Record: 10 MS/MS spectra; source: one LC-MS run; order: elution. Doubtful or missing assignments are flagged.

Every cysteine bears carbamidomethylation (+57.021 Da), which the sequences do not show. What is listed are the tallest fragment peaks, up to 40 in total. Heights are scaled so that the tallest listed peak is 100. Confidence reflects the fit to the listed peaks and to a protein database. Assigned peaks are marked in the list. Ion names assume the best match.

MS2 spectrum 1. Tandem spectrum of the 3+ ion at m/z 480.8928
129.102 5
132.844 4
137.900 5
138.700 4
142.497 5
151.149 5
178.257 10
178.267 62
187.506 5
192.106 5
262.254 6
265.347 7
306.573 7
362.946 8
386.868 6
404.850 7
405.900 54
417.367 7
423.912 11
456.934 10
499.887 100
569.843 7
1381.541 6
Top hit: no reliable match

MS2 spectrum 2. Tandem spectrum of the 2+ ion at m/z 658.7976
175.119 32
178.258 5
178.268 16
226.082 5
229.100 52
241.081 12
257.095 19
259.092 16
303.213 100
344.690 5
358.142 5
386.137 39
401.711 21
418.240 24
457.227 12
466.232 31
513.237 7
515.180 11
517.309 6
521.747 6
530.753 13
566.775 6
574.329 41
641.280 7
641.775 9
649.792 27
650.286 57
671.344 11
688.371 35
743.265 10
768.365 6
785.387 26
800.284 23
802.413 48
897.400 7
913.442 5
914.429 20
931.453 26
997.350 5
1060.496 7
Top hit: not identified

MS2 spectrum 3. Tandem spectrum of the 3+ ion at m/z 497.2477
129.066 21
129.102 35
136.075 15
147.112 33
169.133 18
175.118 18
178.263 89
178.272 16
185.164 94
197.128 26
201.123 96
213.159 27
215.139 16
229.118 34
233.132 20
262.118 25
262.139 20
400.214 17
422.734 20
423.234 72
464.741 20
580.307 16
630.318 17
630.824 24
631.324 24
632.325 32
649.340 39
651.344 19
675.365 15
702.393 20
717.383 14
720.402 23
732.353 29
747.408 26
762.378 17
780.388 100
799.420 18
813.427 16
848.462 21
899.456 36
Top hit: no peptide assigned

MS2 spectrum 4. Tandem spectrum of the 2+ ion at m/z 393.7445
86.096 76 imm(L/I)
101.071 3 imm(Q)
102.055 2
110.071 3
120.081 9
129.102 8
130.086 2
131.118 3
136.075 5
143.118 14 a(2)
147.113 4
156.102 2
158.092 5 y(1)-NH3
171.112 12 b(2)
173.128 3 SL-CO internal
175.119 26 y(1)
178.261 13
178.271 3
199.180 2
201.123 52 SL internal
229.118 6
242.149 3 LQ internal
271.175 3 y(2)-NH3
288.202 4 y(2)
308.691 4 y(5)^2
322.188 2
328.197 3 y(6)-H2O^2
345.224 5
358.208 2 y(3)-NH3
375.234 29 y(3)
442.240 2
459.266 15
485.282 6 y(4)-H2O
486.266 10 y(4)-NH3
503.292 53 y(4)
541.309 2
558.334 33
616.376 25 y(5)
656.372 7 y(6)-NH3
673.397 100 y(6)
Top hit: LGLQSLR
Estimated confidence: 95%
Formula: C34H63N11O10
Monoisotopic mass: 785.4759 Da
Residues the ladder does not order: none

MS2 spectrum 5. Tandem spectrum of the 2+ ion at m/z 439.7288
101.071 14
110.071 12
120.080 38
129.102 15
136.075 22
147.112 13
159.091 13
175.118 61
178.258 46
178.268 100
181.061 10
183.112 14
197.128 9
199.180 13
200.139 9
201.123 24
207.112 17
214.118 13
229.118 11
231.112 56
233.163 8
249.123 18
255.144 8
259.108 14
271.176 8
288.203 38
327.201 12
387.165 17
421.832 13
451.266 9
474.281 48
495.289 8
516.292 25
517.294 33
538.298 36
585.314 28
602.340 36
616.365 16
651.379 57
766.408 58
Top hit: none found

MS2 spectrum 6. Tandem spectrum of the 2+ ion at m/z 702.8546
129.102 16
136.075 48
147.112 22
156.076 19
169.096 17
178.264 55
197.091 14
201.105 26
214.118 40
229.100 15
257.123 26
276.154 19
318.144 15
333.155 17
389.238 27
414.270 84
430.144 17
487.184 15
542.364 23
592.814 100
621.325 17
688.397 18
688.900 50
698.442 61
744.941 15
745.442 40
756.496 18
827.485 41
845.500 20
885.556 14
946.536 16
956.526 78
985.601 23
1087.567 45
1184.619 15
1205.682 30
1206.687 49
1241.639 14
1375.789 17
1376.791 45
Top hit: unassigned

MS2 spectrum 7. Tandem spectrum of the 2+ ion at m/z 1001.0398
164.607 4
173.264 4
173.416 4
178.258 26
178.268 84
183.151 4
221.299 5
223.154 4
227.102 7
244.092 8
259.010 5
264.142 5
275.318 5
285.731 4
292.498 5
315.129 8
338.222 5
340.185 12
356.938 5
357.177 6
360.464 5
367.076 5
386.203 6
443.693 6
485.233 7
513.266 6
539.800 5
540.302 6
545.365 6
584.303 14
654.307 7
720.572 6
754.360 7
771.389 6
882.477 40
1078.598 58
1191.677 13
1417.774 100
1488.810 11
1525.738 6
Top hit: unidentified

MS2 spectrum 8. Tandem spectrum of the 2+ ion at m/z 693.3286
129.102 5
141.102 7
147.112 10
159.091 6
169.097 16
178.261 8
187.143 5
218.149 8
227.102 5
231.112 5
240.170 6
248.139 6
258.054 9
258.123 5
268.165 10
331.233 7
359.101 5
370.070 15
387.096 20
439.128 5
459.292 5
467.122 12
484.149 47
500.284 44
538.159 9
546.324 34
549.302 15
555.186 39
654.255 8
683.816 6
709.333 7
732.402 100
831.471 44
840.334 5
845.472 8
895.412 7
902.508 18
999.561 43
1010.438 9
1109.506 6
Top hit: not identified

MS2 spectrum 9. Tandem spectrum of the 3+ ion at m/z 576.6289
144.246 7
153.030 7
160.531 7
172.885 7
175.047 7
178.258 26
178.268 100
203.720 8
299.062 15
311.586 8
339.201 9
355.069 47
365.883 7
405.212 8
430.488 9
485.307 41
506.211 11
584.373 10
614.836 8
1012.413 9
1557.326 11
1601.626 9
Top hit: unknown

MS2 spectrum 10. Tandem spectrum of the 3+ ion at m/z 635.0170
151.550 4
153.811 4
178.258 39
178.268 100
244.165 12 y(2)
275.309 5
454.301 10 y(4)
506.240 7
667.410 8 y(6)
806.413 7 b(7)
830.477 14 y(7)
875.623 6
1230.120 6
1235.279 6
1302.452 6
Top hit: LFEM(ox)VLGPAVYNVPLPK
Estimated confidence: 90%
Formula: C91H143N19O23S
Monoisotopic mass: 1902.0325 Da
Residues the ladder does not order: L1-G7, P8-V10, N12-V13, P14-L15, P16-K17

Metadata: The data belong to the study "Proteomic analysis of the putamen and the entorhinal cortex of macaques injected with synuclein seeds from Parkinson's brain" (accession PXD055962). The sample: organism: Papio (baboon). The sample was digested using trypsin. The mass spectrometer used was Orbitrap Fusion Lumos, with HCD as the fragmentation method.